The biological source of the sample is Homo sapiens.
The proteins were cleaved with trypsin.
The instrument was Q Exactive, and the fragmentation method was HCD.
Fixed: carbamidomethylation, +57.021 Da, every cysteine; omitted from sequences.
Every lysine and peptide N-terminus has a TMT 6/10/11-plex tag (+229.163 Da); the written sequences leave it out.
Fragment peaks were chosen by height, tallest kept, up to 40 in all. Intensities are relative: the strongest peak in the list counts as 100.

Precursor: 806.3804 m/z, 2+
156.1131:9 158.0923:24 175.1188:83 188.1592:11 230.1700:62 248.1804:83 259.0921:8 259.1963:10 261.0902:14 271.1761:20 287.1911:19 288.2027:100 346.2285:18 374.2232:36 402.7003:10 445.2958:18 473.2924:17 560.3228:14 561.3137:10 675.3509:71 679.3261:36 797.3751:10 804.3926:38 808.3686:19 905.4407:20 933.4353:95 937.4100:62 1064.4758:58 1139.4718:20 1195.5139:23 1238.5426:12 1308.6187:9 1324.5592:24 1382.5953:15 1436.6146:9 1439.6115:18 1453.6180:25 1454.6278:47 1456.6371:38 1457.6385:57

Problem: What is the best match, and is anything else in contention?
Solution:
1) GSVSDEEMMELR (prob. 99%)

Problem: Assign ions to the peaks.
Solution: 175.12 is y1, 288.20 is y2, 679.33 is y5, 808.37 is y6, 937.41 is y7, 1139.47 is y9, 1238.54 is y10, 287.19 is b1, 374.22 is b2, 473.29 is b3, 560.32 is b4, 675.35 is b5, 804.39 is b6, 933.44 is b7, 1064.48 is b8, 1195.51 is b9, 1324.56 is b10, 158.09 is y1-NH3, 271.18 is y2-NH3, 259.20 is a1, 346.23 is a2, 445.30 is a3, 905.44 is a7, 797.38 is parent-H2O++, 259.09 is internal-EE, 261.09 is internal-EM, 230.17 is whole tag